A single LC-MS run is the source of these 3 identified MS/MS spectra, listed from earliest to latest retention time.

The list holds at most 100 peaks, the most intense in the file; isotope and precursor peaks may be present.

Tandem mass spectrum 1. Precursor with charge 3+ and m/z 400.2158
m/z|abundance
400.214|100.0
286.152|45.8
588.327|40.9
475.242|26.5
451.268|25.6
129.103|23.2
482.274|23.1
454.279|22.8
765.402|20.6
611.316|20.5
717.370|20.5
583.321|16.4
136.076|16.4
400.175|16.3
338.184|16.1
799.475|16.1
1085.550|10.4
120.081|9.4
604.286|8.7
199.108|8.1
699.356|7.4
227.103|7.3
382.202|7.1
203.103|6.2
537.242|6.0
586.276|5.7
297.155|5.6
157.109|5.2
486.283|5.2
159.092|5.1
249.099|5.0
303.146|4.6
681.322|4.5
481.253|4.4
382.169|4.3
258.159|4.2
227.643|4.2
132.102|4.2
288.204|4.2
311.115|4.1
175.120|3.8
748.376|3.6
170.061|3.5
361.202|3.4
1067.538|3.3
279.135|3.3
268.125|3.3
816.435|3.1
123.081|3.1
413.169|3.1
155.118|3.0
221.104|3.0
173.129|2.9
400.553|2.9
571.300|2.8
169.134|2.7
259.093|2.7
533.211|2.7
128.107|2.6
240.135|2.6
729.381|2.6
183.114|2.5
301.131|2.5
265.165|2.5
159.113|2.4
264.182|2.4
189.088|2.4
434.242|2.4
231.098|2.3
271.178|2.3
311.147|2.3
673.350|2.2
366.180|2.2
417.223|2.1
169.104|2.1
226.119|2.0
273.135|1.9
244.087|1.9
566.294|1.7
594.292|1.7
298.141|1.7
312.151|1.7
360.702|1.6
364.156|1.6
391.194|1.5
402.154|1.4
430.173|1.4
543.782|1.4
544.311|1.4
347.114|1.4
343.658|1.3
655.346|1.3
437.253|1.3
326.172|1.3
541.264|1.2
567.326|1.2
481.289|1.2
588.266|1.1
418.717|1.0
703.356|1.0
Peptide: REPVEHYRL
Estimated confidence: confident
Runners-up: none found
Measured neutral mass: 1197.626 Da | Stretches of unproven order: R1-E2
Assignments: y_1 at 132.102 | Y immonium at 136.076 | a_2 at 258.159 | y_2-NH3 at 271.178 | b_2 at 286.152 | y_2 at 288.204 | b_5-H2O++ at 297.155 | EPV internal at 326.172 | b_3-NH3 at 366.180 | parent+++ at 400.214 | parent+++ isotope at 400.553 | EHY internal at 430.173 | y_3-NH3 at 434.242 | y_3 at 451.268 | a_4 at 454.279 | b_4 at 482.274 | y_4-NH3 at 571.300 | a_5 at 583.321 | EHYR internal at 586.276 | y_4 at 588.327 | b_5-NH3 at 594.292 | b_5 at 611.316 | y_5-H2O at 699.356 | y_5 at 717.370 | b_6 at 748.376 | y_6 at 816.435 | b_8 at 1067.538

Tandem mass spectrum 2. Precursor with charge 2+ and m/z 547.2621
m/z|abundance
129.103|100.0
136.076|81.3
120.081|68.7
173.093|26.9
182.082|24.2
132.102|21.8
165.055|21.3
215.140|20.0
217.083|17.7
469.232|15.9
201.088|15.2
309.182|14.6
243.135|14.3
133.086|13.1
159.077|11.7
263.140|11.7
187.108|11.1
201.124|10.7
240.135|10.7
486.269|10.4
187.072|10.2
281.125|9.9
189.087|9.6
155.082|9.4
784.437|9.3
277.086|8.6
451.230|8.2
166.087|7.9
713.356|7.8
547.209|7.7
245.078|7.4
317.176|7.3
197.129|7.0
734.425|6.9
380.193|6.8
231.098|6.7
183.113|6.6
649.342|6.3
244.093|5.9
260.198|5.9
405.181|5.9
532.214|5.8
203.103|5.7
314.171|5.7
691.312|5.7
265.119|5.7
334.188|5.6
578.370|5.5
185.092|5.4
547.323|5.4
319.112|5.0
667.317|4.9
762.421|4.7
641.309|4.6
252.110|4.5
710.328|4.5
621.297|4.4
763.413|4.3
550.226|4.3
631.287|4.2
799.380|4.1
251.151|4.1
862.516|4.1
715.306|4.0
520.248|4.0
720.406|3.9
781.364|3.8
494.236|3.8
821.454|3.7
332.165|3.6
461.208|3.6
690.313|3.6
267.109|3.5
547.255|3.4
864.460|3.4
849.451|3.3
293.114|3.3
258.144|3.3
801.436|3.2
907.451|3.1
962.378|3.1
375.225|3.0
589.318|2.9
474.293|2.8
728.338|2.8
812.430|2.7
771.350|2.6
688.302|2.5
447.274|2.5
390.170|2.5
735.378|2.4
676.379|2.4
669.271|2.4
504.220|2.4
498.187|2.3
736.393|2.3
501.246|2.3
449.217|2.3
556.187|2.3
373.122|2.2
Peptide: GEGNFDVDKL
Estimated confidence: confident
Runners-up: none found
Measured neutral mass: 1092.510 Da | Stretches of unproven order: G1-E2
Assignments: F immonium at 120.081 | y_1 at 132.102 | a_2 at 159.077 | b_2 at 187.072 | b_3 at 244.093 | y_2 at 260.198 | y_3 at 375.225 | y_4 at 474.293 | y_5 at 589.318 | y_6 at 736.393 | y_8 at 907.451

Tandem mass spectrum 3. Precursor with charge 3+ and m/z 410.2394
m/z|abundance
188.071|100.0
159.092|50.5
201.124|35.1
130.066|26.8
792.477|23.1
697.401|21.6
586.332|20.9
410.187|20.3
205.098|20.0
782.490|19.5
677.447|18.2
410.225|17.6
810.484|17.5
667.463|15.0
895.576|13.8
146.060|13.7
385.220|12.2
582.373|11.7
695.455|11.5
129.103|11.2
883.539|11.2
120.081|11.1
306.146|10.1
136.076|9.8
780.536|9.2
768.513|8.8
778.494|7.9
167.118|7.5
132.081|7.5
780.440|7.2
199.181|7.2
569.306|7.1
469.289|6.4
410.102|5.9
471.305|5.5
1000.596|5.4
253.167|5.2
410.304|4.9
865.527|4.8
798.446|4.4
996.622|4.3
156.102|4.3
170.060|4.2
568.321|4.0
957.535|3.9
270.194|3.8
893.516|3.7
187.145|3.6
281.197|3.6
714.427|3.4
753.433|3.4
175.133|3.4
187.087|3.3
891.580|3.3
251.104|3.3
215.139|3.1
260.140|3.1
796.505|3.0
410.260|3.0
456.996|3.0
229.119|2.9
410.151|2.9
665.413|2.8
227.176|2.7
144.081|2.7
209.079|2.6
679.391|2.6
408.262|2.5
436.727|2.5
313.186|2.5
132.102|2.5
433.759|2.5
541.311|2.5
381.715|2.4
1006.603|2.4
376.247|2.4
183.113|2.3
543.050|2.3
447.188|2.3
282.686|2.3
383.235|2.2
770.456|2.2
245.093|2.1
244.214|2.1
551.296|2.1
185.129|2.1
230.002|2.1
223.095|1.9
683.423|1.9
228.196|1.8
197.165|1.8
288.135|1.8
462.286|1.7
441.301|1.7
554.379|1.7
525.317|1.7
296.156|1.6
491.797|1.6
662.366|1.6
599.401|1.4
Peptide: DIRPSKLLTW
Estimated confidence: confident
Runners-up: none found
Measured neutral mass: 1227.696 Da | Stretches of unproven order: D1-I2, P4-S5
Assignments: W immonium at 159.092 | y_1-H2O at 187.087 | a_2 at 201.124 | y_1 at 205.098 | b_2 at 229.119 | y_2-H2O at 288.135 | y_2 at 306.146 | PSK internal at 313.186 | b_3 at 385.220 | b_8++ at 462.286 | RPSK internal at 469.289 | y_8-H2O++ at 491.797 | a_5 at 541.311 | b_5-H2O at 551.296 | b_5 at 569.306 | b_6-H2O at 679.391 | b_6 at 697.401 | a_7 at 782.490 | b_7-H2O at 792.477 | b_7 at 810.484 | y_8 at 1000.596 | b_9-H2O at 1006.603

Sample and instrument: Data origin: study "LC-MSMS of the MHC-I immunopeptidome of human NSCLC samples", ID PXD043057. Taxonomy: Homo sapiens. Conditions of this sample: material: lung tumor tissue; clinical group: non-small cell lung carcinoma; extract: MHC class I immunoprecipitation (W6/32), eluted peptides. The spectra come from peptides that were not subjected to protease digestion. Instrument of acquisition: orbitrap.